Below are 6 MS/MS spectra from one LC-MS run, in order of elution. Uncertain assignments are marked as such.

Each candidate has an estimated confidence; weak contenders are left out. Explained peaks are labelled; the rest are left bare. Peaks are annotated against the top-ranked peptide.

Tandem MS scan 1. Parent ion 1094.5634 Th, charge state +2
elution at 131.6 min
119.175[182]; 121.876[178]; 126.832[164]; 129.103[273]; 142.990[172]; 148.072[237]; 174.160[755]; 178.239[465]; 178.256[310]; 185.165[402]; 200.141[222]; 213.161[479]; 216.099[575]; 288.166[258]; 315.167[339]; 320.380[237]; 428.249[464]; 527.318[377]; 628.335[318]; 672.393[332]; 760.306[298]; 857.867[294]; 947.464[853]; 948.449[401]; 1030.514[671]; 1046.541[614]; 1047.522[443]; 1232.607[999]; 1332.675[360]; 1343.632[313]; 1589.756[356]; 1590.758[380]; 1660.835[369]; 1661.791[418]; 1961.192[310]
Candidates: unknown

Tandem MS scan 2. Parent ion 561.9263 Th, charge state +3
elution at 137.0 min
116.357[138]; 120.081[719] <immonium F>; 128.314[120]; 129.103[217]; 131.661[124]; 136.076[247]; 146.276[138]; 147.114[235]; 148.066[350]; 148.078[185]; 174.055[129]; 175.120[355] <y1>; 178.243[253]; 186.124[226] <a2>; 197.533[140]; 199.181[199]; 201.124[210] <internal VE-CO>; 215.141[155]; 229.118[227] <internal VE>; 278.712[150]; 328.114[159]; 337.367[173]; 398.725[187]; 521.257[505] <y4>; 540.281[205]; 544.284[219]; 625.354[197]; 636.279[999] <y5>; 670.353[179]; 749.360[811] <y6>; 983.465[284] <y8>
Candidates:
- NVESEAASFLDQMSR	good, 90%
Mass error: +0.0 ppm; Cleavages seen: 5 of 14; Species: Caenorhabditis elegans

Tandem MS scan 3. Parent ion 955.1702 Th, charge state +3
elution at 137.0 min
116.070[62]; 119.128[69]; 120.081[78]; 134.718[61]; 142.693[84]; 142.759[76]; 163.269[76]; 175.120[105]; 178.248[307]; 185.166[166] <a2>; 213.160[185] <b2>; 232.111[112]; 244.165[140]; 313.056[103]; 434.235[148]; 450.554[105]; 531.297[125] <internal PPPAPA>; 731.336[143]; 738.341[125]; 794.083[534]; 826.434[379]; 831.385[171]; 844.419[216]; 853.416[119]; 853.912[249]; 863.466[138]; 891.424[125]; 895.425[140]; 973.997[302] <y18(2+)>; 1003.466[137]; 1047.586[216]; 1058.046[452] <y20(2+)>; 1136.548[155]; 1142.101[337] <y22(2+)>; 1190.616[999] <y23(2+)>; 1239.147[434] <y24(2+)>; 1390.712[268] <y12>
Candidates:
- VLSSPPPAPAPTSSAIDELNSLKDSLEK	good, 90%
Mass error: +0.9 ppm; Cleavages seen: 7 of 27; Species: Caenorhabditis elegans

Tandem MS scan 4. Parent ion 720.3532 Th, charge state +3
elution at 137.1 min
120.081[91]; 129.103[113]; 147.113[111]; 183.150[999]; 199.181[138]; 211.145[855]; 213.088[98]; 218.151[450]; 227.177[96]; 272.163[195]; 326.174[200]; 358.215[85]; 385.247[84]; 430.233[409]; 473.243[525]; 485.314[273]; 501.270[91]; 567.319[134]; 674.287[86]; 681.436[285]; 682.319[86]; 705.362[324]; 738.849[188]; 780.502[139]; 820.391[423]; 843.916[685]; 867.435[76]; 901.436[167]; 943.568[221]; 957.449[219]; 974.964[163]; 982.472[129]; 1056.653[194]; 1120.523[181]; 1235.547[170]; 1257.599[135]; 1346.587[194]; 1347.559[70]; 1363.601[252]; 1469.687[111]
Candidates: unidentified

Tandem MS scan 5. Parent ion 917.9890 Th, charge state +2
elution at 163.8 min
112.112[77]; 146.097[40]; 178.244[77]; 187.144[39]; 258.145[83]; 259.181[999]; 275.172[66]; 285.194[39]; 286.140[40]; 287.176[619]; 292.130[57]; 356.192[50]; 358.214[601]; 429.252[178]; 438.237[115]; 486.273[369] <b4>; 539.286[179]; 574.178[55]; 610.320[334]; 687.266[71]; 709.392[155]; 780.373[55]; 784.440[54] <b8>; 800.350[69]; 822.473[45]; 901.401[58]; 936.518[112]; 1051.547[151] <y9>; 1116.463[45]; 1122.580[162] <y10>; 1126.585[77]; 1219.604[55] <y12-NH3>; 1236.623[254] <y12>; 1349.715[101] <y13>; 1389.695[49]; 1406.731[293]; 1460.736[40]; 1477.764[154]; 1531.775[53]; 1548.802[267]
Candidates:
- LKPM(+15.99)LGGAYNQIEGSIK	fair, 70%

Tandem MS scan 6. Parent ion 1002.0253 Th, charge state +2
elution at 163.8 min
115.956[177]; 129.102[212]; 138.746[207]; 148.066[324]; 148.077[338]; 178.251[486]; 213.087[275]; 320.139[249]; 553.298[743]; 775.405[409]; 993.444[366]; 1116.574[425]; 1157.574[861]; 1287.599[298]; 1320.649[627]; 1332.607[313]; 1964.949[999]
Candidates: unassigned

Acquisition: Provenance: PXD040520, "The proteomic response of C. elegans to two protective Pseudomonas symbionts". Sample organism: Caenorhabditis elegans. Experimental condition: material: whole body; genotype: wild type; treatment: Escherichia coli OP50 (control); time: 12 h post L4 (young adult); medium: peptone-free medium plates. Peptides were produced with trypsin as the protease. Acquired on Orbitrap Fusion Lumos with HCD.